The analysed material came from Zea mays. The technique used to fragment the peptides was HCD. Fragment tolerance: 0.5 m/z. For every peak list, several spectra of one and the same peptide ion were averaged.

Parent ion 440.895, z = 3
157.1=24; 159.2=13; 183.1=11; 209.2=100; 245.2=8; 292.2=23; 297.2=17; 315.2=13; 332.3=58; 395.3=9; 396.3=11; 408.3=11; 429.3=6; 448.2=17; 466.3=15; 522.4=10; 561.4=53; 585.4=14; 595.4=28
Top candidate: GVAHTFFTQANK
Certainty: high, 90%
Modified residues: none; Molecular formula: C60H89N17O17; Order taken from the database: G1-V2, A3-H4, T8-Q9, A10-K12
Fragment matches:
157.1=24 b2+; 159.2=13 unassigned; 183.1=11 b4++; 209.2=100 unassigned; 245.2=8 unassigned; 292.2=23 unassigned; 297.2=17 unassigned; 315.2=13 y3-NH3+; 332.3=58 y3+; 395.3=9 unassigned; 396.3=11 unassigned; 408.3=11 unassigned; 429.3=6 unassigned; 448.2=17 b5-H2O+; 466.3=15 b5+; 522.4=10 unassigned; 561.4=53 y5+; 585.4=14 unassigned; 595.4=28 b6-H2O+